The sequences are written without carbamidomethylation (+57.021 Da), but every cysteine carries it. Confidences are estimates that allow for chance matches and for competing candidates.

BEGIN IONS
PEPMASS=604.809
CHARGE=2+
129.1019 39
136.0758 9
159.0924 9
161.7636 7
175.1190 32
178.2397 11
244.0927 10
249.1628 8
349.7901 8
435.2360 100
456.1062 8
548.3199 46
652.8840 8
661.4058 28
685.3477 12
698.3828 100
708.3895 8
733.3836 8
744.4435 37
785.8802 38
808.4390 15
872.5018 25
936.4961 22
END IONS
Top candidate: NGTQM[+15.9949]ILPYR (firm)
Modified residues: oxidation on M5 | Theoretical neutral mass: 1207.6019 Da | Explained intensity: 53% | Protein's organism: Trichoplusia ni | Precursor neutral mass: 1207.603 Da
Peak annotations:
435.2360  y3
548.3199  y4
744.4435  y6-CH4SO
175.1190  y1
661.4058  y5
872.5018  y7-CH4SO
936.4961  y7
808.4390  y6
136.0758  Imm-Y

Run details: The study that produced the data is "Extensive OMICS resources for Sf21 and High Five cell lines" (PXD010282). Species listed for the study: Spodoptera frugiperda and Trichoplusia ni. The sample: strain: High Five; material: cells; extract: tryptic peptides, high pH reversed-phase prefractionated; method: MaxQuant Andromeda peak list, HCD FTMS. The digesting enzyme was trypsin. Processing: isotope clusters collapsed and converted to charge 1; other peaks left as measured.